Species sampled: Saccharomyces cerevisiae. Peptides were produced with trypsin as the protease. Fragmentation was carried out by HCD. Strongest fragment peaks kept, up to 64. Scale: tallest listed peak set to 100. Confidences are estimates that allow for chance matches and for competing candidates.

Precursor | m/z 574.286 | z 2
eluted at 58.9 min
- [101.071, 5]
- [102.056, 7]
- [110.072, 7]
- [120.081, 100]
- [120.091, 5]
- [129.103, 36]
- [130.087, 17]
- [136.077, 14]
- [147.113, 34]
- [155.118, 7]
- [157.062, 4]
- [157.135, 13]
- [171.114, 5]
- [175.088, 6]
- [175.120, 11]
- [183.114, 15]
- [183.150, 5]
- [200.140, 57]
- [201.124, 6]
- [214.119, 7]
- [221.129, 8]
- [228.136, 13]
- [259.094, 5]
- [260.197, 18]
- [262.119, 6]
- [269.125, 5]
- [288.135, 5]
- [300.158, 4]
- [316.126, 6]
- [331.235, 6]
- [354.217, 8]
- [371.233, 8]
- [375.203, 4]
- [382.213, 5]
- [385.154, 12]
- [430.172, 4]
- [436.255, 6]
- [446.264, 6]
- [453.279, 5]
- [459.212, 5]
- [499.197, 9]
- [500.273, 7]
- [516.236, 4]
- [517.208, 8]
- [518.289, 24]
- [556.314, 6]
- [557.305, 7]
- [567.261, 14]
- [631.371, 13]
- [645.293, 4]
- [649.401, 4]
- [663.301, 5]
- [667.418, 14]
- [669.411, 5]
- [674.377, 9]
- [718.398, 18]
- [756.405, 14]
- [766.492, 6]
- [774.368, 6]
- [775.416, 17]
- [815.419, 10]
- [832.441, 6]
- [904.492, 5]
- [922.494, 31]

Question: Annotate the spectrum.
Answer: 147.113 y(1), 260.197 y(2), 518.289 y(4), 631.371 y(5), 718.398 y(6), 832.441 y(7), 316.126 b(3), 430.172 b(4), 517.208 b(5), 129.103 y(1)-H2O, 130.087 y(1)-NH3, 371.233 y(3)-H2O, 500.273 y(4)-H2O, 815.419 y(7)-NH3, 499.197 b(5)-H2O, 288.135 a(3), 459.212 internal SIEE, 101.071 immonium Q, 102.056 immonium E, 120.081 immonium F

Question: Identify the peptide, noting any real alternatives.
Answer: (-17.03)-QGFNSIEELK
Chance of being right: 99%
Runners-up: none found